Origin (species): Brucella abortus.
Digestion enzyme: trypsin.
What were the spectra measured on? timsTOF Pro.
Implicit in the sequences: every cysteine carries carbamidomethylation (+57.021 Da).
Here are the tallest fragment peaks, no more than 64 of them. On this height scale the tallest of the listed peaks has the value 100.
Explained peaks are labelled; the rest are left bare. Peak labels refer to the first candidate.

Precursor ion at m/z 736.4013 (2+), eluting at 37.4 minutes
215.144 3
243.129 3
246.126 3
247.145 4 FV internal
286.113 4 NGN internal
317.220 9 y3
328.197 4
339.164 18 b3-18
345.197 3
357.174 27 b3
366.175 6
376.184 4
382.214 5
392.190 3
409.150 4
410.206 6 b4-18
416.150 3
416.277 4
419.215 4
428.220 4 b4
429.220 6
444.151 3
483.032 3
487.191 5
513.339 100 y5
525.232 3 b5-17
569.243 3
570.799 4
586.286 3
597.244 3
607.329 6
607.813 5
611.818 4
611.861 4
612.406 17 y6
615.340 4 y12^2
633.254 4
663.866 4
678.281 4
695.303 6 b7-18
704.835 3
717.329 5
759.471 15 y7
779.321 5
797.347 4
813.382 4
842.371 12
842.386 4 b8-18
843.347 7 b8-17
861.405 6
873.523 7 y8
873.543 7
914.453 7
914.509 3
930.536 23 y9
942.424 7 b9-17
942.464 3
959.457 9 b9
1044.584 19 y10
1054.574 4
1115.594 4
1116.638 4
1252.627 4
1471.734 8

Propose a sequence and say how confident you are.
1) ELNANGNFVPVIGK, 99%